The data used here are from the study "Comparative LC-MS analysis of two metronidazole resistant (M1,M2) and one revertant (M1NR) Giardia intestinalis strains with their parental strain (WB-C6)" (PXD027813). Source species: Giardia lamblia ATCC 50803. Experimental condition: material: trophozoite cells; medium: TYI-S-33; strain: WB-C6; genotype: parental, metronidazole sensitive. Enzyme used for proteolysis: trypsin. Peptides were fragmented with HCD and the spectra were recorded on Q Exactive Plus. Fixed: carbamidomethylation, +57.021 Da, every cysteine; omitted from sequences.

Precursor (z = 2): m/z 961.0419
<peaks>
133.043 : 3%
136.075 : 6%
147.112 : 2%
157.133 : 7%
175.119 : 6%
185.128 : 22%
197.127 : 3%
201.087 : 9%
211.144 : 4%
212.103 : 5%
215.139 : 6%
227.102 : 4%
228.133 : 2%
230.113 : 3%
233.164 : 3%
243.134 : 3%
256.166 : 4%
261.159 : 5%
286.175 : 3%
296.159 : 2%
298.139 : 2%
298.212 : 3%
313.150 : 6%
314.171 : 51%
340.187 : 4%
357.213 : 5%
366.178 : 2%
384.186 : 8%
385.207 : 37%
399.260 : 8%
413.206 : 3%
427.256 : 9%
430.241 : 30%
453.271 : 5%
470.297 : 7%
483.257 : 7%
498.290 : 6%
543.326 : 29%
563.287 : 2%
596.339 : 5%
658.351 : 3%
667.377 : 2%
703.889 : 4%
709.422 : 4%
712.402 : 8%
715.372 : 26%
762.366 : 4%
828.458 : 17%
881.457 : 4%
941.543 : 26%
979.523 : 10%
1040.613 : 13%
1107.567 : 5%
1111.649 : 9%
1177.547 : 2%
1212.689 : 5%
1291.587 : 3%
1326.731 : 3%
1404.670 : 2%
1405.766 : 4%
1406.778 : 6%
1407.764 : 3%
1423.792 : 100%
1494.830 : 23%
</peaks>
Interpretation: IAEIAPNTAVLLGDIPASR, confident, 99%
Molecular formula: C85H145N23O27
Calculated monoisotopic mass: 1920.0680 Da
Share of listed intensity explained: 83%
Bonds covered: 15 of 18
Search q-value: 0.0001
Taxon: Giardia intestinalis
Neutral mass: 1920.069 Da
Stretches of unproven order: I1-A2, P16-S18
Assigned peaks: y(14) = 1423.792 | b(3) = 314.171 | int(AEIA) = 385.207 | y(4) = 430.241 | y(5) = 543.326 | y(9) = 941.543 | y(7) = 715.372 | y(15) = 1494.830 | b(2) = 185.128 | y(8) = 828.458 | y(10) = 1040.613 | y(11) = 1111.649 | int(AE) = 201.087 | b(4) = 427.256 | a(4) = 399.260 | y(14)(2+) = 712.402 | int(APNT) = 384.186 | a(2) = 157.133 | int(PNTAV) = 483.257 | a(5) = 470.297 | b(5) = 498.290 | y(14)-17 = 1406.778 | y(1) = 175.119 | int(PNT) = 313.150 | int(EI-28) = 215.139 | int(PN) = 212.103 | int(PNTAVL) = 596.339 | y(12) = 1212.689 | y(14)-17(2+) = 703.889 | int(IP) = 211.144 | y(6) = 658.351 | y(13) = 1326.731 | int(EI) = 243.134 | a(3) = 286.175 | b(3)-18 = 296.159